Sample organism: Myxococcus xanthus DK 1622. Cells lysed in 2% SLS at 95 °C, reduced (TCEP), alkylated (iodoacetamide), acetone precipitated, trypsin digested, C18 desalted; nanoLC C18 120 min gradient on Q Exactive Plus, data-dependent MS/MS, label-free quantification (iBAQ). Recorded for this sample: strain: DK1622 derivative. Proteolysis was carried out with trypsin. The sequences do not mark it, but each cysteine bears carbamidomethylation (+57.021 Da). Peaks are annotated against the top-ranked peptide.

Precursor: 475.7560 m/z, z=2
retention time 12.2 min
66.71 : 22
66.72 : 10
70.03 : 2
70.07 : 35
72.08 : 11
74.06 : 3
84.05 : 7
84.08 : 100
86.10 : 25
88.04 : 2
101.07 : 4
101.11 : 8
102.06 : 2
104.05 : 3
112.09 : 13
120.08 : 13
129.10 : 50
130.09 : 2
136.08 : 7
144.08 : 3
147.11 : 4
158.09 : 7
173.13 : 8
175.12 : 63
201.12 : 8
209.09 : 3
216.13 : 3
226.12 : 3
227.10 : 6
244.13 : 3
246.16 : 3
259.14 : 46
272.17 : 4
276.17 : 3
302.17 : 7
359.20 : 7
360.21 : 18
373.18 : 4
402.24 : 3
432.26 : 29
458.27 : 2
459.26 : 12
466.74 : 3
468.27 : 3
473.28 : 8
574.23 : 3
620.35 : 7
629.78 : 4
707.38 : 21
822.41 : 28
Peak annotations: 175.12 (y1 +R), 402.24 (y4 +GGI), 473.28 (y5 +A), 620.35 (y6 +F), 707.38 (y7 +S), 822.41 (y8 +D), 244.13 (b2 +KD), 158.09 (y1-NH3), 226.12 (b2-H2O), 227.10 (b2-NH3), 101.11 (a1), 216.13 (a2), 84.08 (Imm-K-NH3), 86.10 (Imm-L/I), 88.04 (Imm-D), 112.09 (Imm-R-NH3), 120.08 (Imm-F)
Match: KDSFAGGIR (99%)
Molecular formula: C41H67N13O13
Monoisotopic mass: 949.4981 Da
Precursor error: -0.7 ppm
Share of listed intensity explained: 48%
Cleavages seen: 6 of 8
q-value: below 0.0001
Source protein: Uncharacterized protein (MXAN_0266, Q1DFM6)
Position in protein: 355-363
Taxon: Myxococcus xanthus
Neutral mass: 949.497 Da
Order not fixed by the main ion series: G6-I8